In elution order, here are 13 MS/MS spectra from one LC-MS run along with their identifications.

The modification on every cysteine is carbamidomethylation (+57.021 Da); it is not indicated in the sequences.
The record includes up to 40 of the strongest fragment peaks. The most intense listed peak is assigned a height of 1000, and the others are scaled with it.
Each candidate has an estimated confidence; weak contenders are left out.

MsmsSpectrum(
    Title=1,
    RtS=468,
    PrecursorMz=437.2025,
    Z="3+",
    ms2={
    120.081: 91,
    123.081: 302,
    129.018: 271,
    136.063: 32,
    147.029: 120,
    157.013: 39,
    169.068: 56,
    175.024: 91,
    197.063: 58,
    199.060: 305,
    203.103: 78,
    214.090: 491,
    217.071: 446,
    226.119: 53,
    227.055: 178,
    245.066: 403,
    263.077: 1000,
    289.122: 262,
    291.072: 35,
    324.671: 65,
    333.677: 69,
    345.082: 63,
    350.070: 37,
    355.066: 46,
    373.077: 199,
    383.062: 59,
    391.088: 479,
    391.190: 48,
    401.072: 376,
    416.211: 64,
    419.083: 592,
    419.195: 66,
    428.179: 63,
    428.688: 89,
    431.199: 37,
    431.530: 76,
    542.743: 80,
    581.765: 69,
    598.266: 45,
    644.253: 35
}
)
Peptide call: PQTSDDEKKDF, probability 90%
Molecular formula: C55H84N14O23
Monoisotopic mass: 1308.5834 Da
Matched intensity: 9%
Ion assignments: 120.081 (immonium F); 542.743 (y9^2); 431.530 (precursor-NH3^3); 333.677 (y5^2); 324.671 (y5-H2O^2); 226.119 (b2); 391.190 (y6^2); 598.266 (y10-NH3^2); 431.199 (precursor-H2O^3); 644.253 (b6)

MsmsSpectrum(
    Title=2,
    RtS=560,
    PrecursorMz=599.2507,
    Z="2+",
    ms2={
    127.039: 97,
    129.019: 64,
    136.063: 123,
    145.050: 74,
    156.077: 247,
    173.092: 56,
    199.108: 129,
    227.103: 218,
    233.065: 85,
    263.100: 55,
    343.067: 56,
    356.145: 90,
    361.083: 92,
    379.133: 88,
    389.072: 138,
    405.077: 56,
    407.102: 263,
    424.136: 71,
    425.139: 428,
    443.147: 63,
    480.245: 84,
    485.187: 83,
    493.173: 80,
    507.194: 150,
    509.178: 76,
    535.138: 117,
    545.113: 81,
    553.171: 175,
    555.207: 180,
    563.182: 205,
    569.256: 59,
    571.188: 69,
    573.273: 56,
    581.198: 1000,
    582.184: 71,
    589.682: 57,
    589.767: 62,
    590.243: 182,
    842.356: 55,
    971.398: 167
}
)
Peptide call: PEEEEDELAH, probability 99%
Molecular formula: C49H72N12O23
Monoisotopic mass: 1196.4833 Da
Matched intensity: 18%
Ion assignments: 156.077 (y1); 227.103 (b2); 590.243 (precursor-H2O^2); 199.108 (a2); 356.145 (b3); 485.187 (b4); 842.356 (y7)

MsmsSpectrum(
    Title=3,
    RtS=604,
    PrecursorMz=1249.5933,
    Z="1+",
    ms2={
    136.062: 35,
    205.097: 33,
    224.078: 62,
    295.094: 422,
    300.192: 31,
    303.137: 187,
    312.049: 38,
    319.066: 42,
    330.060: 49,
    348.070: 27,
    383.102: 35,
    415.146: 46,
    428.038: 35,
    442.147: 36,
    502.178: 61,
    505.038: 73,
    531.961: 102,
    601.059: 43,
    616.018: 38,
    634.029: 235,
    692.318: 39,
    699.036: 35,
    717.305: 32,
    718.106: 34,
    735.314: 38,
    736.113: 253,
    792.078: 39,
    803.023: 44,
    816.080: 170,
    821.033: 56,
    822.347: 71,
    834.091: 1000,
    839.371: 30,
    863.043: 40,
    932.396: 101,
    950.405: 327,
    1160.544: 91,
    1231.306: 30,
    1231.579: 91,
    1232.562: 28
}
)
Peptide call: (+42.01)-SESSSKSSQPLA, probability 90%
Molecular formula: C50H84N14O23
Monoisotopic mass: 1248.5834 Da
Matched intensity: 19%
Ion assignments: 950.405 (b9); 932.396 (b9-H2O); 1231.579 (precursor-H2O); 1160.544 (b11); 822.347 (b8); 735.314 (b7); 717.305 (b7-H2O); 300.192 (y3); 1232.562 (precursor-NH3)

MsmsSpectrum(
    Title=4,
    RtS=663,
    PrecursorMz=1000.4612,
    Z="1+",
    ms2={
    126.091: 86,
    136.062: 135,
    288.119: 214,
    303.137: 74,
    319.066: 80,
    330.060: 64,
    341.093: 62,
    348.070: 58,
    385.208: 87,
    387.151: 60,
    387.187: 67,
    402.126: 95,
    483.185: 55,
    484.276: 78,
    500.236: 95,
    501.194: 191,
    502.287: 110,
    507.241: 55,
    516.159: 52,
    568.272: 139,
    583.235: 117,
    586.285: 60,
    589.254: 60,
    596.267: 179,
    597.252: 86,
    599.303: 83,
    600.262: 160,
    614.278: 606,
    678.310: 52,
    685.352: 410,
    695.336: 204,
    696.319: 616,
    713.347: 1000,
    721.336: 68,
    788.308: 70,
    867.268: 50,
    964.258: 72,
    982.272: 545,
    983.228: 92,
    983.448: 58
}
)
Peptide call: IVNDGDVPDG, probability 90%
Molecular formula: C41H65N11O18
Monoisotopic mass: 999.4509 Da
Matched intensity: 57%
Ion assignments: 713.347 (b7); 696.319 (b7-NH3); 614.278 (b6); 685.352 (a7); 288.119 (y3); 695.336 (b7-H2O); 596.267 (b6-H2O); 402.126 (internal NDGD); 597.252 (b6-NH3); 788.308 (y8); 387.187 (y4); 586.285 (a6); 387.151 (internal DGDV)

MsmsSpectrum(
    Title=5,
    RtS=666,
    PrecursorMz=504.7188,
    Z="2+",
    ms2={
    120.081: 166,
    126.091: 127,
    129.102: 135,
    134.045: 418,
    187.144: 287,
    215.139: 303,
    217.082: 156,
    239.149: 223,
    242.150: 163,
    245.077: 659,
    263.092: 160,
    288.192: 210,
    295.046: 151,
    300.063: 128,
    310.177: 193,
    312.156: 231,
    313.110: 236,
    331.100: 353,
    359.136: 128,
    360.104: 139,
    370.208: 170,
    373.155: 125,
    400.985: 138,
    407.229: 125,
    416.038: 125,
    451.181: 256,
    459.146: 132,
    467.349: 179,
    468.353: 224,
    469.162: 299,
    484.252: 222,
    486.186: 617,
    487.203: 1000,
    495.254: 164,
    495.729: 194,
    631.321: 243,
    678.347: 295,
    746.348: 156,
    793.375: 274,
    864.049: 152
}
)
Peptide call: LQQNFDED, probability 99%
Molecular formula: C42H61N11O18
Monoisotopic mass: 1007.4196 Da
Matched intensity: 24%
Ion assignments: 245.077 (y2-H2O); 134.045 (y1); 631.321 (b5); 484.252 (b4); 370.208 (b3); 120.081 (immonium F); 242.150 (b2); 746.348 (b6); 360.104 (y3-H2O)

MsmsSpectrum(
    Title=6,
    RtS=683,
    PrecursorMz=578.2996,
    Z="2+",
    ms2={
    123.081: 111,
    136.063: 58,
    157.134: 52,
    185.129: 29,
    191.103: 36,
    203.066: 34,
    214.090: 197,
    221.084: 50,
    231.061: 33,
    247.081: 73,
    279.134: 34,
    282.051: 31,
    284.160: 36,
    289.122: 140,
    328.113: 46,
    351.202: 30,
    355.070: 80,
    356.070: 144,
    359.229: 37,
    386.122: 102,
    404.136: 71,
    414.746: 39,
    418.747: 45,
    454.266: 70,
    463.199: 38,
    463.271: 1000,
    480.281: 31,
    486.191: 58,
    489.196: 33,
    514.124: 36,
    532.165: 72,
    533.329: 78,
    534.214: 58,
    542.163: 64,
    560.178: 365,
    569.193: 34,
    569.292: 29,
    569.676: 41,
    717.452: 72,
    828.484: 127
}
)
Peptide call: DDPPTTKPLTA, probability 90%
Molecular formula: C50H82N12O19
Monoisotopic mass: 1154.5819 Da
Matched intensity: 38%
Ion assignments: 463.271 (y9^2); 828.484 (y8); 454.266 (y9-H2O^2); 328.113 (b3); 414.746 (y8^2); 191.103 (y2); 203.066 (a2); 231.061 (b2); 569.292 (precursor-H2O^2)

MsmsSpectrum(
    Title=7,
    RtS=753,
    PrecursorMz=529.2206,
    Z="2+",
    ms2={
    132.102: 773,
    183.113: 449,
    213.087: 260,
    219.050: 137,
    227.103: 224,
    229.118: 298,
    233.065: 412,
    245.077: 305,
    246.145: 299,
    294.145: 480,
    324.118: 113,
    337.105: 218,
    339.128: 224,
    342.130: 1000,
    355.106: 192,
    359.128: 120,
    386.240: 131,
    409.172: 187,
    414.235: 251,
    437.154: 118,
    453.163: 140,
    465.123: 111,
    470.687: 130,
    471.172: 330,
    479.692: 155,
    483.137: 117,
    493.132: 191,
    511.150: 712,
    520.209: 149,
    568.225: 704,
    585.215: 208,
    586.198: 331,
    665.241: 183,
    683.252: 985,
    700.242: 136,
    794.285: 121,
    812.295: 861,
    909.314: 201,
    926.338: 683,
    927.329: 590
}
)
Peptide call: DPEPEDENL, probability 98%
Molecular formula: C43H64N10O21
Monoisotopic mass: 1056.4247 Da
Matched intensity: 58%
Ion assignments: 342.130 (b3); 683.252 (b6); 812.295 (b7); 132.102 (y1); 568.225 (b5); 926.338 (b8); 471.172 (internal EPED); 245.077 (internal ED); 246.145 (y2); 229.118 (y2-NH3); 213.087 (b2); 227.103 (internal PE); 585.215 (internal PEDEN); 909.314 (b8-NH3); 665.241 (b6-H2O); 520.209 (precursor-H2O^2); 794.285 (b7-H2O); 324.118 (b3-H2O)

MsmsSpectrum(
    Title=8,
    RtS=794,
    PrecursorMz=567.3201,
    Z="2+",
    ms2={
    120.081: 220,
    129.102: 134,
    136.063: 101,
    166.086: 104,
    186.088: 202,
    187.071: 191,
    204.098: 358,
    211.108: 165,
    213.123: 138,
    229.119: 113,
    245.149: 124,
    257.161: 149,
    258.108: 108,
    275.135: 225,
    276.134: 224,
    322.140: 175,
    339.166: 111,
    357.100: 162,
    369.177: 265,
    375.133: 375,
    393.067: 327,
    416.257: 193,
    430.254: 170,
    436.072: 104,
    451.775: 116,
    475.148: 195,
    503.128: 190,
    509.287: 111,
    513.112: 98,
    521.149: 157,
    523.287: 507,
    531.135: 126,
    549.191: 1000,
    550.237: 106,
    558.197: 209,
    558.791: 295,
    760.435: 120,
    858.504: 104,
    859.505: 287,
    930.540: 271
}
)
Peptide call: FQKVVTGVANA, probability 90%
Molecular formula: C51H84N14O15
Monoisotopic mass: 1132.6241 Da
Matched intensity: 30%
Ion assignments: 204.098 (y2); 859.505 (b8); 930.540 (b9); 275.135 (y3); 276.134 (b2); 120.081 (immonium F); 186.088 (y2-H2O); 187.071 (y2-NH3); 430.254 (b8^2); 760.435 (b7); 258.108 (y3-NH3); 858.504 (y9)

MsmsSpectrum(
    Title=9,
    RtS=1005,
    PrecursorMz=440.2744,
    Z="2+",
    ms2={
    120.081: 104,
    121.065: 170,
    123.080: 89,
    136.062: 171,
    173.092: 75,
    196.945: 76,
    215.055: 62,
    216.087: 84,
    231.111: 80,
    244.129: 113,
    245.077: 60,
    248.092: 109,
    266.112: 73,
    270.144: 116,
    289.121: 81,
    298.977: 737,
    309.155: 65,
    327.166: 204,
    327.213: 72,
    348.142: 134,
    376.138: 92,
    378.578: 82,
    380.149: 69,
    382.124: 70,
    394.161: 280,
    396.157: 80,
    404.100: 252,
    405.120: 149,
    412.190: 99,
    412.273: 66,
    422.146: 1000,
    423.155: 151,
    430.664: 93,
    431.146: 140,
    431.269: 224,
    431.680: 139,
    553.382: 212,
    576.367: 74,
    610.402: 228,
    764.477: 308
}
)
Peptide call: VARLLGPGP, probability 99%
Molecular formula: C40H70N12O10
Monoisotopic mass: 878.5338 Da
Matched intensity: 23%
Ion assignments: 764.477 (b8); 610.402 (b6); 431.269 (precursor-H2O^2); 553.382 (b5); 327.166 (y4); 270.144 (y3); 173.092 (y2); 327.213 (b3); 309.155 (y4-H2O)

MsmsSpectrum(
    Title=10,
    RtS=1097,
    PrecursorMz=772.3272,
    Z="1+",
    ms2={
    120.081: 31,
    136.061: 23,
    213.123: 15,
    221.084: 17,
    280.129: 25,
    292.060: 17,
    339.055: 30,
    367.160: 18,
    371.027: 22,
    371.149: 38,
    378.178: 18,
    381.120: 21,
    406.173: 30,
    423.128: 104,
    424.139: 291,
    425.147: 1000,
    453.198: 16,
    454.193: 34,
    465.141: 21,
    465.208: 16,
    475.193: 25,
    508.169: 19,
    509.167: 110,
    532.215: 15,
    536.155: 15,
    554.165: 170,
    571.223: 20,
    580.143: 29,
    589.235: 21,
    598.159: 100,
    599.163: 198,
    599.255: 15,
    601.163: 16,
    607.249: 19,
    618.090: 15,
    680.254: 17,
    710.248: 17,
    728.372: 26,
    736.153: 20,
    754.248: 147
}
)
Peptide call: GGGFSSGGF, probability 90%
Molecular formula: C34H45N9O12
Monoisotopic mass: 771.3188 Da
Matched intensity: 8%
Ion assignments: 454.193 (y5); 120.081 (immonium F); 406.173 (b5); 475.193 (b6-H2O); 280.129 (y3); 589.235 (b8-H2O); 607.249 (b8); 378.178 (a5); 367.160 (y4); 532.215 (b7-H2O)

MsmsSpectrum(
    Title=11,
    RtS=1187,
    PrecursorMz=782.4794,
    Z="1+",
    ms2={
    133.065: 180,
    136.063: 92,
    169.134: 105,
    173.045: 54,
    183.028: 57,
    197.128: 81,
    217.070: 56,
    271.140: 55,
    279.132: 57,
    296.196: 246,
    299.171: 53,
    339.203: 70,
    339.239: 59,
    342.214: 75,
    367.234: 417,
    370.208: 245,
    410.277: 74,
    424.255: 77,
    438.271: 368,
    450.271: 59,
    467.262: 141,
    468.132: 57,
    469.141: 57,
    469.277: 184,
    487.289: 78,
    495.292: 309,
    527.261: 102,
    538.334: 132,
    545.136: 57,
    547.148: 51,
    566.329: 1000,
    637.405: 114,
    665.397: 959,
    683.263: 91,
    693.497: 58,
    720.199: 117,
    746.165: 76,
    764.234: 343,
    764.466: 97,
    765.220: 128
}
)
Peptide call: PVVAAGAVV, probability 99%
Molecular formula: C36H63N9O10
Monoisotopic mass: 781.4698 Da
Matched intensity: 63%
Ion assignments: 566.329 (b7); 665.397 (b8); 367.234 (b4); 438.271 (b5); 495.292 (b6); 296.196 (b3); 538.334 (a7); 637.405 (a8); 169.134 (a2); 764.466 (precursor-H2O); 197.128 (b2); 487.289 (y6); 410.277 (a5); 339.239 (a4); 271.140 (internal AAGA); 299.171 (internal VAAG)

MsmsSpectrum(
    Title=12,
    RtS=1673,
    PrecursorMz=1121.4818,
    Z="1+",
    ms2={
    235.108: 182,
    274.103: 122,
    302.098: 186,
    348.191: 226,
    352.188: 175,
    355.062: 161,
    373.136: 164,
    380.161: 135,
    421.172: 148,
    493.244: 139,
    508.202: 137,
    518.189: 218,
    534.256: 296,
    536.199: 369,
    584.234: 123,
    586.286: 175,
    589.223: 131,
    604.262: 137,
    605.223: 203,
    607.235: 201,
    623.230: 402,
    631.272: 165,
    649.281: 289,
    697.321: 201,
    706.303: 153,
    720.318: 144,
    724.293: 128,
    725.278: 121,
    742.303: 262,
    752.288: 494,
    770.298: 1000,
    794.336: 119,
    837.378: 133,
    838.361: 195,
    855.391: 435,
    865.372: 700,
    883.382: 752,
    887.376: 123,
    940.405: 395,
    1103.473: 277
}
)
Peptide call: YADGESFLGY, probability 99%
Molecular formula: C52H68N10O18
Monoisotopic mass: 1120.4713 Da
Matched intensity: 73%
Ion assignments: 770.298 (b7); 883.382 (b8); 865.372 (b8-H2O); 752.288 (b7-H2O); 855.391 (a8); 623.230 (b6); 940.405 (b9); 536.199 (b5); 1103.473 (precursor-H2O); 742.303 (a7); 348.191 (internal SFL); 518.189 (b5-H2O); 605.223 (b6-H2O); 697.321 (y6-H2O); 302.098 (internal DGE); 235.108 (b2); 352.188 (y3); 586.286 (y5); 373.136 (internal ADGE); 421.172 (internal GESF); 508.202 (a5); 887.376 (y8); 274.103 (internal GES)

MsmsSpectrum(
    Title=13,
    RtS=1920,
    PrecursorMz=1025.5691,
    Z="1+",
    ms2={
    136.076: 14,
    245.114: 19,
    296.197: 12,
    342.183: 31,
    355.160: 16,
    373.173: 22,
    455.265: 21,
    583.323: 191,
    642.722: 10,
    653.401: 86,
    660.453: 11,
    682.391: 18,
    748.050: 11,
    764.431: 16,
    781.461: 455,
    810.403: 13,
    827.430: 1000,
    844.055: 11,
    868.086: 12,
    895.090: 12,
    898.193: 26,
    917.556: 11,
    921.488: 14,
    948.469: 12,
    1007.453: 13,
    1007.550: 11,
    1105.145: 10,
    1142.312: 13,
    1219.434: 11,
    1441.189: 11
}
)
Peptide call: VVPPFLQPE, probability 99%
Molecular formula: C50H76N10O13
Monoisotopic mass: 1024.5593 Da
Matched intensity: 90%
Ion assignments: 827.430 (y7); 781.461 (b7); 583.323 (internal PPFLQ); 653.401 (b6); 342.183 (internal PPF); 373.173 (y3); 455.265 (internal PPFL); 245.114 (y2); 355.160 (y3-H2O); 764.431 (b7-NH3); 810.403 (y7-NH3); 296.197 (b3); 1007.550 (precursor-H2O)

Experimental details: The sample was taken from Homo sapiens. Experimental condition: strain: A375; material: melanoma cells; genotype: wild type; extract: MHC class I immunopeptides (mild acid elution); method: Orbitrap Astral, data dependent acquisition. Peptides analyzed as is, no protease digest. Fragmentation: HCD.